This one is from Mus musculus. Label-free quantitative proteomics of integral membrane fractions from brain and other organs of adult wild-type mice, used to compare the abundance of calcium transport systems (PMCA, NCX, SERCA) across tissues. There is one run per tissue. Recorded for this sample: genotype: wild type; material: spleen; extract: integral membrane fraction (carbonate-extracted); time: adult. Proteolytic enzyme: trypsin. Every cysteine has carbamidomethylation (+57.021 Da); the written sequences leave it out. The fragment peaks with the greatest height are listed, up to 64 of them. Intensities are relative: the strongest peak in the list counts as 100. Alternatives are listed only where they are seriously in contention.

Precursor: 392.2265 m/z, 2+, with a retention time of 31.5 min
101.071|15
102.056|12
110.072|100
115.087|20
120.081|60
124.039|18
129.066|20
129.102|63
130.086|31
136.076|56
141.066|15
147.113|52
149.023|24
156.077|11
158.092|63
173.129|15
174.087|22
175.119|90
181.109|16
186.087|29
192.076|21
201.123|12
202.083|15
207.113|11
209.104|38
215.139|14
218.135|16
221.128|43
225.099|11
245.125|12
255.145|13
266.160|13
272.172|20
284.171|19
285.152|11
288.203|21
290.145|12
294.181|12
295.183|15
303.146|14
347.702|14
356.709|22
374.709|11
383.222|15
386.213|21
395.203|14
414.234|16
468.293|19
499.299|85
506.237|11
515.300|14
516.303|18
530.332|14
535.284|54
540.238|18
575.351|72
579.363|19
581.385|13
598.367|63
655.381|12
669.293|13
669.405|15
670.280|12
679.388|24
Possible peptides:
1. NAVINPR	firm, 99%
PTMs: none; Elemental formula: C33H58N12O10; Calculated mass: 782.4399 Da; Bonds covered: 6 of 6; Neutral mass: 782.438 Da
Peak annotations: 175.119 is y1; 272.172 is y2; 386.213 is y3; 499.299 is y4; 598.367 is y5; 669.405 is y6; 186.087 is b2; 255.145 is y2-NH3; 158.092 is a2; 383.222 is p-H2O(2+)